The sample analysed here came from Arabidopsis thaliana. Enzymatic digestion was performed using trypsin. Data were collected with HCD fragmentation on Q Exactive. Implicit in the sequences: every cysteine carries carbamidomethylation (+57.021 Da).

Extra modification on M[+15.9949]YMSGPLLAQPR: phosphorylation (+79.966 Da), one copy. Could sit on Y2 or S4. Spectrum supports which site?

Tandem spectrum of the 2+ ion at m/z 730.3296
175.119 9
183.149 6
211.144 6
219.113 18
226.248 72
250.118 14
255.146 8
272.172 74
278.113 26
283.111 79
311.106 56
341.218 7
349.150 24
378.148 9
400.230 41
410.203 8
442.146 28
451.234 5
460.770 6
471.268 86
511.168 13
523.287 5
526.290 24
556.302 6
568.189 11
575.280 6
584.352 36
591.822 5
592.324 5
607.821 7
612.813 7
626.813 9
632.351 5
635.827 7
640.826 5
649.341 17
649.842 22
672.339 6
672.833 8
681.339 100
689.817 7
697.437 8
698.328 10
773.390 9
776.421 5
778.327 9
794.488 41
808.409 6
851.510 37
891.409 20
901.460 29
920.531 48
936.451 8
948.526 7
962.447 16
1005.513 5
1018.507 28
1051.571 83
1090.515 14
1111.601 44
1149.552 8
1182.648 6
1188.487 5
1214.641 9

Modified at S4: M[+15.9949]YMS[+79.9663]GPLLAQPR. There is a fit between b2 at 311.106, b3 at 442.146 and y9 at 1018.507 and S4, and none between b2 at 311.106, b3 at 442.146 and y9 at 1018.507 and Y2.

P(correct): 99%
Annotation:
- y1, 175.119
- int. PL-CO, 183.149
- int. PL, 211.144
- y2-NH3, 255.146
- y2, 272.172
- a2, 283.111
- b2, 311.106
- b3-CH4SO, 378.148
- y3, 400.230
- b3, 442.146
- y9-H3PO4^2+, 460.770
- y4, 471.268
- b4-H3PO4, 511.168
- y10-H3PO4^2+, 526.290
- b5-H3PO4, 568.189
- y10^2+, 575.280
- y5, 584.352
- y11-H3PO4^2+, 607.821
- p-H3PO4^2+, 681.339
- y6, 697.437
- p-CH4SO^2+, 698.328
- b7-H3PO4, 778.327
- y7, 794.488
- y8, 851.510
- b8-H3PO4, 891.409
- y9-H3PO4, 920.531
- b9-H3PO4, 962.447
- y9, 1018.507
- y10-H3PO4, 1051.571
- b10-H3PO4, 1090.515
- y10, 1149.552
- b10, 1188.487
- y11-H3PO4, 1214.641